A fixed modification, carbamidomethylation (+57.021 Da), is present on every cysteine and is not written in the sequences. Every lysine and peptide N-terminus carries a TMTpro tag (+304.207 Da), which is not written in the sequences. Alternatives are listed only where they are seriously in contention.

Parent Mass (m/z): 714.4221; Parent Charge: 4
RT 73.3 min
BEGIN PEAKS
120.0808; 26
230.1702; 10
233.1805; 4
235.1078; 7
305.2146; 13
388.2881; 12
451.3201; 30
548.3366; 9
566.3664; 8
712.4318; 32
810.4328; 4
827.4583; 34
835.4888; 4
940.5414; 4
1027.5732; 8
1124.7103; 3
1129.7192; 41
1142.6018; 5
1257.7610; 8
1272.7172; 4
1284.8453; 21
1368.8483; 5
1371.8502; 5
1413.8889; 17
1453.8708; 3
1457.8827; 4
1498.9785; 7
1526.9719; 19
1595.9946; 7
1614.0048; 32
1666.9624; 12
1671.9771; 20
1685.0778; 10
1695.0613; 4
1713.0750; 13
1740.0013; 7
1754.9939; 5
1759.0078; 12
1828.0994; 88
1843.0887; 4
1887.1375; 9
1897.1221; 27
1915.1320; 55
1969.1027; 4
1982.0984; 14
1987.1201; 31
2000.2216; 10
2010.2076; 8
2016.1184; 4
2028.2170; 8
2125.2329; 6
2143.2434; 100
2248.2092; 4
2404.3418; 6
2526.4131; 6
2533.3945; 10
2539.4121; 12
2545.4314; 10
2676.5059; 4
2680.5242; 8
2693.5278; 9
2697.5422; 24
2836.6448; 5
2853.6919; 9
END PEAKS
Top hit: KKDEISVDSLDFNK, almost certain
Mass error: -0.0 ppm; Intensity explained: 65%; Order not fixed by the main ion series: K1-D3, F12-N13
Identified fragments:
mz,ion
120.0808,F immonium
305.2146,intact tag
451.3201,y1
548.3366,y2-NH3
712.4318,y3
810.4328,y4-NH3
827.4583,y4
940.5414,y5
1027.5732,y6
1142.6018,y7
1284.8453,b3
1413.8889,b4
1498.9785,a5
1526.9719,b5
1595.9946,b6-H2O
1614.0048,b6
1685.0778,a7
1695.0613,b7-H2O
1713.0750,b7
1828.0994,b8
1887.1375,a9
1897.1221,b9-H2O
1915.1320,b9
2000.2216,a10
2010.2076,b10-H2O
2028.2170,b10
2125.2329,b11-H2O
2143.2434,b11
2404.3418,b13

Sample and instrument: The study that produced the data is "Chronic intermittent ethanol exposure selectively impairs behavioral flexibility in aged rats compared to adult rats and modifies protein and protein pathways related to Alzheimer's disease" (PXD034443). The sample is from Rattus norvegicus. Digestion of the proteins employed trypsin. Acquired on Q Exactive HF.